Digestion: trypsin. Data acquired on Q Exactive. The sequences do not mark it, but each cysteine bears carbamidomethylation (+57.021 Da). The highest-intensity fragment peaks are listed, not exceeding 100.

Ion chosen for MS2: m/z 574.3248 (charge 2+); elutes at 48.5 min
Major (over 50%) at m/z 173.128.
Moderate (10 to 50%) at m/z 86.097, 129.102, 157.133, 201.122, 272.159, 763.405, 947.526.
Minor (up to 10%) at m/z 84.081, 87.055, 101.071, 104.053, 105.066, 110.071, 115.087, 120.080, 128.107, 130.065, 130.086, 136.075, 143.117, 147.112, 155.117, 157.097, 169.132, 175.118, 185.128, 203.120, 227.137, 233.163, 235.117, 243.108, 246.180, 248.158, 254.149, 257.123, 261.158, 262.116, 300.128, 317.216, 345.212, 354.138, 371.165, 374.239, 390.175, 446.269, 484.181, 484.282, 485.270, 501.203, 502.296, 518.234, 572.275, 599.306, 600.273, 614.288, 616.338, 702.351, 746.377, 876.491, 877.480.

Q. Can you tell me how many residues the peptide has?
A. Its length is 11 residues.

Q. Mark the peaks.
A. y1 147.112; y2 246.180; y3 317.216; y4 374.239; y5 502.296; y6 616.338; y7 763.405; y8 876.491; y9 947.526; b2 201.122; b3 272.159; y1-H2O 129.102; y1-NH3 130.086; y5-NH3 485.270; y6-NH3 599.306; y7-NH3 746.377; b3-H2O 254.149; a2 173.128; int IA-CO 157.133; int IA 185.128; int LF-CO 233.163; int NQ 243.108; int QGA 257.123; int LF 261.158; int FN 262.116; int NQG 300.128; int NQGA 371.165; int FNQ 390.175; imm K-NH3 84.081; imm L/I 86.097; imm N 87.055; imm Q 101.071; imm F 120.080

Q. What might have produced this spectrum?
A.
#1 SIALFNQGAVK - 99%